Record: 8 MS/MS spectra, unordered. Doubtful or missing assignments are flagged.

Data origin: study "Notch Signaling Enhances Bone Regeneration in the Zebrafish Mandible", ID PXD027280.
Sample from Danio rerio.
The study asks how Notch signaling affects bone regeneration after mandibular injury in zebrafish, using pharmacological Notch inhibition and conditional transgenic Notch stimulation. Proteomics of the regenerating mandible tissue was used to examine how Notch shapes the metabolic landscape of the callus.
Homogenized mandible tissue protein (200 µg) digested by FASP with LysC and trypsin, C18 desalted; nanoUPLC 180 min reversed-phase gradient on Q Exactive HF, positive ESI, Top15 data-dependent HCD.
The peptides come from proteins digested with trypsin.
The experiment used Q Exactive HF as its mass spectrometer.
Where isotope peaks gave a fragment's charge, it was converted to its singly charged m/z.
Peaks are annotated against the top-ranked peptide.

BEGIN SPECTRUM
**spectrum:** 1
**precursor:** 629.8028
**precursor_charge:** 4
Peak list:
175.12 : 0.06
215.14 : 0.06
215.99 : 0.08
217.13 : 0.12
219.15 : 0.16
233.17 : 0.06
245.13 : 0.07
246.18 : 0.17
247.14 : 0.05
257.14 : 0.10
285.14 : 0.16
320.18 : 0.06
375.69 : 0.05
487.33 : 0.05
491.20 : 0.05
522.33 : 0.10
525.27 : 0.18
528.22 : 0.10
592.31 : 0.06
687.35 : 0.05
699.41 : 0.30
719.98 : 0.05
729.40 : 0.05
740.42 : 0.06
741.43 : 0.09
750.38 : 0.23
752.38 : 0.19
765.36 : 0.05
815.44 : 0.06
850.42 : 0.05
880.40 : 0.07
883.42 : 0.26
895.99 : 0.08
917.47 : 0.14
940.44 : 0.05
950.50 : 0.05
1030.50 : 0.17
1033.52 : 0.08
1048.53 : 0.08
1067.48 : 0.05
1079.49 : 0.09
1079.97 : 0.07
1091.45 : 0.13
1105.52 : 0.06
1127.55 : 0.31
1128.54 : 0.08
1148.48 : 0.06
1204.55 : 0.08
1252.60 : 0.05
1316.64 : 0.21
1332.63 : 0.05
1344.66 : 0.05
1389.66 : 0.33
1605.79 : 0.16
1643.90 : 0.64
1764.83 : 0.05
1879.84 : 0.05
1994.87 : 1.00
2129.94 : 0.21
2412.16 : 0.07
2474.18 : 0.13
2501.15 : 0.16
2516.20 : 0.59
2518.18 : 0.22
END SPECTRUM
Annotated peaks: y2+ at 246.18 | y4+ at 522.33 | y6+ at 752.38 | y7+ at 883.42 | y8+ at 1030.50 | y9+ at 1127.55 | b2+ at 285.14 | b4+ at 528.22 | b8+ at 1091.45 | b9+ at 1204.55 | b10+ at 1389.66 | b13+ at 1764.83 | b14+ at 1879.84 | b14++ at 940.44 | b15+ at 1994.87 | b16++ at 1079.49 | b16+++ at 719.98 | a2+ at 257.14 | precursor+ at 2516.20 | PFMD internal at 491.20
Assignment: HFNEYRDELK[Carbamidomethyl]PFMDDYLVK
Confidence in the match: moderate
Other candidates: none in contention

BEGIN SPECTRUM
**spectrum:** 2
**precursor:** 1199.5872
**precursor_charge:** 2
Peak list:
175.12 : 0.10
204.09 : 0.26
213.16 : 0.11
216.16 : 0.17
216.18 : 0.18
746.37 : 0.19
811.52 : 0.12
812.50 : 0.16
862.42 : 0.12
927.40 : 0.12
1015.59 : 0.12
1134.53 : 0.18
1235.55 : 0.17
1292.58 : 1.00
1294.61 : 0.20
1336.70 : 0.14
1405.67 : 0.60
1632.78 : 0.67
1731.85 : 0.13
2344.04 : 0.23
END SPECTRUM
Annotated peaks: y1+ at 175.12 | y8+ at 746.37 | y11+ at 1134.53 | y12+ at 1235.55 | y13+ at 1292.58 | y14+ at 1405.67 | y16+ at 1632.78 | y17+ at 1731.85 | b8-H2O+ at 862.42 | LV internal at 213.16
Assignment: FSGN[Deamidated]FLVNLLGTWSDTSTGGPAR
Confidence in the match: strong
Other candidates: none in contention
Calculated mass: 2397.1601 Da

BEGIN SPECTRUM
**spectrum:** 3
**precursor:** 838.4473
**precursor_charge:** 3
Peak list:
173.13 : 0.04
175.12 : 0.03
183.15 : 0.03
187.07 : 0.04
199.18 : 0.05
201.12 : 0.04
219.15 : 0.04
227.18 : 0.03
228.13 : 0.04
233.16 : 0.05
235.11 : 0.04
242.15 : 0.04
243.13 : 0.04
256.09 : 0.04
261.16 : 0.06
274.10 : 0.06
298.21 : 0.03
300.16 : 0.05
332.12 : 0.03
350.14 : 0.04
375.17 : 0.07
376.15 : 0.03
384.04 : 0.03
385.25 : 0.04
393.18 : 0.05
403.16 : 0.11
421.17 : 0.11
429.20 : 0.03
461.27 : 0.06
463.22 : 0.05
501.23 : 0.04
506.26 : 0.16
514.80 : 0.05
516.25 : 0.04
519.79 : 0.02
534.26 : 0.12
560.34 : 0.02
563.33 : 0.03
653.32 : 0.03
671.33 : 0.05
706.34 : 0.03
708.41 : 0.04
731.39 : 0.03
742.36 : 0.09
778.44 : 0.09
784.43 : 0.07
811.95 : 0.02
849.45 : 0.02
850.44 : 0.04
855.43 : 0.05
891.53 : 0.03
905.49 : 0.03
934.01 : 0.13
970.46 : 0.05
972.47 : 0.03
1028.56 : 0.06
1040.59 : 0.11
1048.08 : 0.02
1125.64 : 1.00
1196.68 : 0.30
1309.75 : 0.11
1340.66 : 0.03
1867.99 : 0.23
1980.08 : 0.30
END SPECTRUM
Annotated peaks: y5+ at 461.27 | y6+ at 560.34 | y8+ at 778.44 | y9+ at 891.53 | y10++ at 514.80 | y11+ at 1125.64 | y11++ at 563.33 | y12+ at 1196.68 | y13+ at 1309.75 | y15++ at 784.43 | y17++ at 905.49 | y18++ at 934.01 | y19+ at 1980.08 | b2+ at 187.07 | b3+ at 274.10 | b4+ at 421.17 | b5+ at 534.26 | b3-H2O+ at 256.09 | b4-H2O+ at 403.16 | b5-H2O+ at 516.25 | a4+ at 393.18 | a5+ at 506.26 | II-CO internal at 199.18 | II internal at 227.18 | VGA internal at 228.13 | FI-CO internal at 233.16 | SF internal at 235.11 | LE internal at 243.13 | FI internal at 261.16 | GLE internal at 300.16 | GLEE internal at 429.20 | N[Deamidated]SFI internal at 463.22
Assignment: AN[Deamidated]SFIIGLEEELAPHLAFVGASVK
Confidence in the match: very strong
Other candidates: none in contention
Calculated mass: 2512.3213 Da
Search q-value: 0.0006

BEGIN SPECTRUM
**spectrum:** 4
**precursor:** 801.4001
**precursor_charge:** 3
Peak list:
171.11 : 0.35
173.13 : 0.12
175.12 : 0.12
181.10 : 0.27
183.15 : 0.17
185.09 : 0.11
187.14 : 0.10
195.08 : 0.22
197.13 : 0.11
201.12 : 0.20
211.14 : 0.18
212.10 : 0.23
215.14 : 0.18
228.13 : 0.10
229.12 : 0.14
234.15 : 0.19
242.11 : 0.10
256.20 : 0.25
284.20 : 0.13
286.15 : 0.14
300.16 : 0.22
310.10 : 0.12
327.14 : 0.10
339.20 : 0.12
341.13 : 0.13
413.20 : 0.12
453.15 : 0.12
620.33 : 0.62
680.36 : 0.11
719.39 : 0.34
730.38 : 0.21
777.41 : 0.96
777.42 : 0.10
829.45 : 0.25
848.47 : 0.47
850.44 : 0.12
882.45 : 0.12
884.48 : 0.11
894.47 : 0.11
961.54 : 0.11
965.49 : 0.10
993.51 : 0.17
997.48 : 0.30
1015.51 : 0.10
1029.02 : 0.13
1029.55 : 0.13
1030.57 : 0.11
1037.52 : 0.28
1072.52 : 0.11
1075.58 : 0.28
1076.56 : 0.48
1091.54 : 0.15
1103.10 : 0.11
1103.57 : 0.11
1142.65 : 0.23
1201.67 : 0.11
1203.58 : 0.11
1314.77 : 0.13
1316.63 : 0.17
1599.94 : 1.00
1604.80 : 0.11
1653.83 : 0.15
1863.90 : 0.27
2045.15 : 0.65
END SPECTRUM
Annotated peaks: y2+ at 234.15 | y7+ at 894.47 | y8+ at 965.49 | b2+ at 212.10 | b3+ at 327.14 | b2-NH3+ at 195.08 | b3-NH3+ at 310.10
Assignment: NPDPLC[Carbamidomethyl]VFTYVQALC[Carbamidomethyl]HHLSK isolated at M+3
Confidence in the match: very weak
Other candidates: NPDPLC[Carbamidomethyl]VFTYVQ[Deamidated]ALC[Carbamidomethyl]HHLSK isolated at M+2 (very weak)
The extra dalton could be deamidation or an isotope peak.

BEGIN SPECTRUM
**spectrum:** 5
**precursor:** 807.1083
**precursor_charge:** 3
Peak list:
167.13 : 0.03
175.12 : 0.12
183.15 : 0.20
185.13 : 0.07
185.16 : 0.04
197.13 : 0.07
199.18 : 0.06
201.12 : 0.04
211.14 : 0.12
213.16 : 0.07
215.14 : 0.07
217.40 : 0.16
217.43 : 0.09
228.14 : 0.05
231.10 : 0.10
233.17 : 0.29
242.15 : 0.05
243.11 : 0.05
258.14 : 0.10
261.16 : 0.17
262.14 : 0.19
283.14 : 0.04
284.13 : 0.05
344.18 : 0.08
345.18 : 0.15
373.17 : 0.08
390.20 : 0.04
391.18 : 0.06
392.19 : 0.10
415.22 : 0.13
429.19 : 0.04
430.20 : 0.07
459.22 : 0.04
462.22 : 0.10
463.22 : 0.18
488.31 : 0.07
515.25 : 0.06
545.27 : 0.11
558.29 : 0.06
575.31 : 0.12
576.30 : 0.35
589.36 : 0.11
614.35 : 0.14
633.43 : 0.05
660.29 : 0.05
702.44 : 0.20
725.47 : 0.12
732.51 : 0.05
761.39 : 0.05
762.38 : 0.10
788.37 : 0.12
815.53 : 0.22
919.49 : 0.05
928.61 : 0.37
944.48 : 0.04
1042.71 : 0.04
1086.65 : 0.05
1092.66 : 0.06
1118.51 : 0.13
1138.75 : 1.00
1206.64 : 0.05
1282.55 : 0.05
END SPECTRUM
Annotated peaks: y4+ at 488.31 | y5+ at 589.36 | y6+ at 702.44 | y7+ at 815.53 | y8+ at 928.61 | y10+ at 1138.75 | b2+ at 261.16 | b3+ at 390.20 | b5+ at 576.30 | b10+ at 1118.51 | y2-H2O+ at 258.14 | b5-H2O+ at 558.29 | a2+ at 233.17 | PI-CO internal at 183.15 | VL-CO internal at 185.16 | LT-H2O internal at 197.13 | TV internal at 201.12 | PI internal at 211.14 | VL internal at 213.16 | LT internal at 215.14 | NQ internal at 243.11 | SVEG internal at 373.17
Assignment: FLESVEGNQNYPILLLTVLEK
Confidence in the match: moderate
Other candidates: none in contention

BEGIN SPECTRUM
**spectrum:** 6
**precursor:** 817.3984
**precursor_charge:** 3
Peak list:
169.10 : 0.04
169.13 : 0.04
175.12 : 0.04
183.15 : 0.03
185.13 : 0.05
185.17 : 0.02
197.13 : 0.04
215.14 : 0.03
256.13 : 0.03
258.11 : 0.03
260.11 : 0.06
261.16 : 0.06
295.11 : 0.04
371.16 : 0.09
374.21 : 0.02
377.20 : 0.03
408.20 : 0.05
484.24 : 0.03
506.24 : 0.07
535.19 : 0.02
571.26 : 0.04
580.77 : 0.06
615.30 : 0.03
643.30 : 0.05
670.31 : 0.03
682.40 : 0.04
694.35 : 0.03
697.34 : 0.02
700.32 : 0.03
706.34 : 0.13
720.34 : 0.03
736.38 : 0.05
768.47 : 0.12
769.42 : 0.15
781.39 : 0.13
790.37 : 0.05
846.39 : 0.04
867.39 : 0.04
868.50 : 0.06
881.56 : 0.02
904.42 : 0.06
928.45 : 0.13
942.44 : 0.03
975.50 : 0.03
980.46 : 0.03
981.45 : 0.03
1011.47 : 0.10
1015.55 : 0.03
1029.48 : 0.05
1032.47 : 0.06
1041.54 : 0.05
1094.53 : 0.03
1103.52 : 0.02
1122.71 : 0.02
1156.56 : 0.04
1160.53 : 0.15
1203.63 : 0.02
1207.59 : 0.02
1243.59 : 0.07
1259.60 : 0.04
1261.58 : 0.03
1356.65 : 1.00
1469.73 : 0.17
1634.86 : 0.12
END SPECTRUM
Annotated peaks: y1+ at 175.12 | y3+ at 377.20 | y4+ at 506.24 | y5+ at 643.30 | y6+ at 790.37 | y7+ at 904.42 | y8+ at 1032.47 | y9+ at 1103.52 | y10+ at 1160.53 | y10++ at 580.77 | y11+ at 1259.60 | y12+ at 1356.65 | y13+ at 1469.73 | b2+ at 185.13 | b6+ at 720.34 | b8+ at 980.46 | y12-NH3++ at 670.31 | PV-CO internal at 169.13 | PV internal at 197.13 | QE internal at 258.11 | MQ internal at 260.11 | FM[Oxidation] internal at 295.11 | M[Oxidation]IL internal at 374.21
Assignment: LAMQEFM[Oxidation]ILPVGAQNFHEAMR isolated at M+1
Confidence in the match: moderate
Other candidates: LAM[Oxidation]QEFMILPVGAQNFHEAMR isolated at M+1 (very weak)
Same sequence; the site is what is uncertain.

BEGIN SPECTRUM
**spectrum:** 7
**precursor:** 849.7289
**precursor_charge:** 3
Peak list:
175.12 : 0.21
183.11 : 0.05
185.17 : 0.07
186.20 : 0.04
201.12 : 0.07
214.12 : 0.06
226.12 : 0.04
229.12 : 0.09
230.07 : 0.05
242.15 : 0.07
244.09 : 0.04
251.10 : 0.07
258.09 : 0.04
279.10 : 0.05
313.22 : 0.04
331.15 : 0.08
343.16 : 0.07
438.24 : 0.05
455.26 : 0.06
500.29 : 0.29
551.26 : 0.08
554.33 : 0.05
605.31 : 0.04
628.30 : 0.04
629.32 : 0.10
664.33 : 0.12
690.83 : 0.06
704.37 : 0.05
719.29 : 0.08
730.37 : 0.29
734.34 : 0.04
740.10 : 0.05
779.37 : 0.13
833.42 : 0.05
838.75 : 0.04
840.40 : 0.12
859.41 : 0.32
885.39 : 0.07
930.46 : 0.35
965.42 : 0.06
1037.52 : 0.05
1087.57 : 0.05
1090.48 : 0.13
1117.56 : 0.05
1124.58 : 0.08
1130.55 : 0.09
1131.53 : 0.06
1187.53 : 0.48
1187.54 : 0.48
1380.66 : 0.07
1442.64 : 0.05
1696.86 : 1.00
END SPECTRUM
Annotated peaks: y1+ at 175.12 | y4+ at 500.29 | y5+ at 629.32 | y6+ at 730.37 | y7+ at 859.41 | y8+ at 930.46 | y9+ at 1090.48 | y10+ at 1187.54 | b3+ at 242.15 | b5+ at 455.26 | b6+ at 554.33 | b5-NH3+ at 438.24 | N[Deamidated]GIG internal at 343.16
Assignment: VAAVNVN[Deamidated]GIGDFSDPC[Carbamidomethyl]AETEPVER
Confidence in the match: moderate
Other candidates: VAAVNVNGIGDFSDPC[Carbamidomethyl]AETEPVER isolated at M+1 (very weak)
The extra dalton could be deamidation or an isotope peak.

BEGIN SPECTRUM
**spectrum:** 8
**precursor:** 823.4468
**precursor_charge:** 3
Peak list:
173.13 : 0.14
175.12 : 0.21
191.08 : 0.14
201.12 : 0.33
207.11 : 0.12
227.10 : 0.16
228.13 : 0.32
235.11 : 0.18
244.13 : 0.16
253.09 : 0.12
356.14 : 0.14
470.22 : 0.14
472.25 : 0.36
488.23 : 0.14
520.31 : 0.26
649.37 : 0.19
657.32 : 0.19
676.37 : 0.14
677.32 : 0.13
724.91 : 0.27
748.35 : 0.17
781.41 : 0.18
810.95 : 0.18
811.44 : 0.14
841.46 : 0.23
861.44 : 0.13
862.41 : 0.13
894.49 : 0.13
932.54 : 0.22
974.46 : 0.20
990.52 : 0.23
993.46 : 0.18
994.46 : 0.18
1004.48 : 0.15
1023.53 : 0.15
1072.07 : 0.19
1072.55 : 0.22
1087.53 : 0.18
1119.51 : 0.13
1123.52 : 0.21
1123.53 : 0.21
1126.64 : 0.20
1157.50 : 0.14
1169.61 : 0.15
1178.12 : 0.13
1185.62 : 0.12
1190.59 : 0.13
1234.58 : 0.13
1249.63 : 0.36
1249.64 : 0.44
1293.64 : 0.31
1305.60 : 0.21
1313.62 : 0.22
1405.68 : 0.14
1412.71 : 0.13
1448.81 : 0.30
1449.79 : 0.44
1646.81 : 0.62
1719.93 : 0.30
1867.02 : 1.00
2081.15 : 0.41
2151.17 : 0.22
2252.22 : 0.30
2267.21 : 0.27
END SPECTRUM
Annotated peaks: y13++ at 676.37 | y14+ at 1448.81 | y14++ at 724.91 | y16++ at 810.95 | y17+ at 1719.93 | y18+ at 1867.02 | y20+ at 2081.15 | y22+ at 2267.21 | b2+ at 201.12 | b5+ at 488.23 | b5-H2O+ at 470.22 | a2+ at 173.13 | ATA internal at 244.13
Assignment: ISGETIFVTAPHDATAGIIGVNRK isolated at M+1
Confidence in the match: moderate
Other candidates: none in contention